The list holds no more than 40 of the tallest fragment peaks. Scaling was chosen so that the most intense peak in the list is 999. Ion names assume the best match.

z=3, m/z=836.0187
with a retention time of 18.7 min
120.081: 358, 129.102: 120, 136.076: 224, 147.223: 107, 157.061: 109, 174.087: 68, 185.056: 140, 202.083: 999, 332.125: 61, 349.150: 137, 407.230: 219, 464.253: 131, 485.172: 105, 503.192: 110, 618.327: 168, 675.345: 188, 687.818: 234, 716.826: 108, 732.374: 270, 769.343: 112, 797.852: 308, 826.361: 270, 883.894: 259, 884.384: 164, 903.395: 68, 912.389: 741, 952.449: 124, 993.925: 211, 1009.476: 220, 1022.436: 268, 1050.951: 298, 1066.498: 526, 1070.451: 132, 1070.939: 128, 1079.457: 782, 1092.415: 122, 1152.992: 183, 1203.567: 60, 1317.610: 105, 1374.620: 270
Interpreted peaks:
407.230: y3 +PYK
464.253: y4 +G
618.327: y6 +PG
675.345: y7 +G
732.374: y8 +G
952.449: y10 +GY
1009.476: y11 +G
1066.498: y12 +G
1203.567: y13 +H
1317.610: y15 +GG
1374.620: y16 +G
687.818: y16++
769.343: y17++ +Y
797.852: y18++ +G
883.894: y19++ +D(+57.02)
912.389: y20++ +G
993.925: y21++ +Y
1022.436: y22++ +G
1050.951: y23++ +G
1079.457: y24++ +G
1152.992: y25++ +F
202.083: b2 +SN
349.150: b3 +F
129.102: y1-H2O
903.395: y20-H2O++
1070.451: y24-H2O++
1070.939: y24-NH3++
185.056: b2-NH3
332.125: b3-NH3
503.192: b6-NH3
174.087: a2
120.081: immonium F
136.076: immonium Y
Top hit: SNFGGGYGD(+57.02)GYGGGHGGGYGGPGGPYK
Assignment confidence: favoured
Lower-ranked matches: none in contention
Observed mass: 2505.034 Da

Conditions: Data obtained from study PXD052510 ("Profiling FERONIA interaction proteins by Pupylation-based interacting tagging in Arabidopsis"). The biological source of the sample is Arabidopsis thaliana. The sample: strain: Col-0; extract: anti-FLAG immunoprecipitation of pupylated proteins. The protease used was trypsin. The fragmentation method was HCD, and the measurements were made on Orbitrap Fusion Lumos.